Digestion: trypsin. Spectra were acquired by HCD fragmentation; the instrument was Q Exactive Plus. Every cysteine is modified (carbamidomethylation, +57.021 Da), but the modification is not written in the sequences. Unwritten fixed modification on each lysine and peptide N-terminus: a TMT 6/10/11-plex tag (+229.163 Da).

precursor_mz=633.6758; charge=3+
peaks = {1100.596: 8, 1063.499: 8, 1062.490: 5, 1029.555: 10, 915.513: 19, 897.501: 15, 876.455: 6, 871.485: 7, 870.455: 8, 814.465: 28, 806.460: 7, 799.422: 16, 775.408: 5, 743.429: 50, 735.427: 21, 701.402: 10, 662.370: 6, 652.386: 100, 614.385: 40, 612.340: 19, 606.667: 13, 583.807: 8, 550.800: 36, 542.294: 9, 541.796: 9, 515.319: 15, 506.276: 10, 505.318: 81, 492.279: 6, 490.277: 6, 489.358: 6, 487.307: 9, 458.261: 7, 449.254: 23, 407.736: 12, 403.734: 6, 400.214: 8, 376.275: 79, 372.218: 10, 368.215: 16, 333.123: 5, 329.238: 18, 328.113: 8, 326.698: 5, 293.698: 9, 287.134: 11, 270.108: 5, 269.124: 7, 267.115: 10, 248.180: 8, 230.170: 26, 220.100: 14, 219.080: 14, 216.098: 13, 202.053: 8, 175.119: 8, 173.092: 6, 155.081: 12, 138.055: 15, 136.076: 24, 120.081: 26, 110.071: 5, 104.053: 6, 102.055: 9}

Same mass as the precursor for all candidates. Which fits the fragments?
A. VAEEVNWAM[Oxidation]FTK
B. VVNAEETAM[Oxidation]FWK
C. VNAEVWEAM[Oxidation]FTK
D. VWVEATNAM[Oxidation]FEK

Candidate D: VWVEATNAM[Oxidation]FEK.

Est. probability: 99%
Fragment matches: immonium E 102.055 | immonium M 104.053 | immonium F 120.081 | internal-AT-18 155.081 | internal-AT 173.092 | internal-TN 216.098 | internal-AM[Oxidation] 219.080 | tag ion 230.170 | internal-ATN-18 269.124 | internal-ATN 287.134 | y3(2+) 326.698 | b1 329.238 | internal-NAM[Oxidation] 333.123 | y4-64(2+) 368.215 | y1 376.275 | y4(2+) 400.214 | y2-18 487.307 | y2 505.318 | b2 515.319 | p-64(3+) 612.340 | b3 614.385 | y3 652.386 | y4-64 735.427 | b4 743.429 | y4 799.422 | y5-64 806.460 | b5 814.465 | y5 870.455 | b6-18 897.501 | b6 915.513 | b7 1029.555 | b8 1100.596